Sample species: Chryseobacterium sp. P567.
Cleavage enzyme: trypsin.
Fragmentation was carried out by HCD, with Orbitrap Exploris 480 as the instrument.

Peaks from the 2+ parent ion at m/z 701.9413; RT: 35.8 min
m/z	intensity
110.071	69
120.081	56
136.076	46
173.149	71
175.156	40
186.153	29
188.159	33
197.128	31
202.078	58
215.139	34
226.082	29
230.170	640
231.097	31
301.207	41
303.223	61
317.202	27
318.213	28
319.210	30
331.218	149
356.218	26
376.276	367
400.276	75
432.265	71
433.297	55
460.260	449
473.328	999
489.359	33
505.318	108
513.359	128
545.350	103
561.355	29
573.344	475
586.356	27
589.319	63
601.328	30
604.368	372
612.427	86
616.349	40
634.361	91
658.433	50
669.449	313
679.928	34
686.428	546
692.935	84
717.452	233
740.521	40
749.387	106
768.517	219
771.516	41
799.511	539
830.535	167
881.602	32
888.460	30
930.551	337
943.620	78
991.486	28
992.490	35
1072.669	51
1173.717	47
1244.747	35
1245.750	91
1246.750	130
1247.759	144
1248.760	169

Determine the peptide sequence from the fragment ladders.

The precursor's neutral mass is 1401.868 Da, given m/z 701.9413 and charge 2+.

The y series is read from the C-terminus and starts from water plus a proton (19.018):
y1 376.276: +357.258 = K(+229.16)
y2 473.328: +97.052 = P
y3 604.368: +131.040 = M
y4 717.452: +113.084 = L/I
y5 830.535: +113.083 = L/I
y6 943.620: +113.085 = L/I
y7 1072.669: +129.049 = E
Last y ion to whole peptide (MH+): 330.21 = T with the terminal +229.16

b fragments, read from the N-terminus, starting with one proton (1.007):
b1 331.218: +330.211 = T with the terminal +229.16
b2 460.260: +129.042 = E
b3 573.344: +113.084 = L/I
b4 686.428: +113.084 = L/I
b5 799.511: +113.083 = L/I
b6 930.551: +131.040 = M
Going from the last b ion to the whole peptide (MH+ minus water): 454.31 = a gap consistent with K(+229.16) + P

Record: peptide [TMT6plex]-TEIIIMPK[TMT6plex], matched; mass 1401.867 Da, calculated. Note that the steps do not separate L from I.

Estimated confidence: 0.99
Explained peaks: whole tag at 230.170, a1 at 303.223, b1 at 331.218, internal-EII at 356.218, y1 at 376.276, a2 at 432.265, b2 at 460.260, y2 at 473.328, a3 at 545.350, b3 at 573.344, y3-H2O at 586.356, y3 at 604.368, a4 at 658.433, b4 at 686.428, prec-H2O++ at 692.935, y4 at 717.452, a5 at 771.516, b5 at 799.511, y5 at 830.535, b6 at 930.551, y6 at 943.620, y7 at 1072.669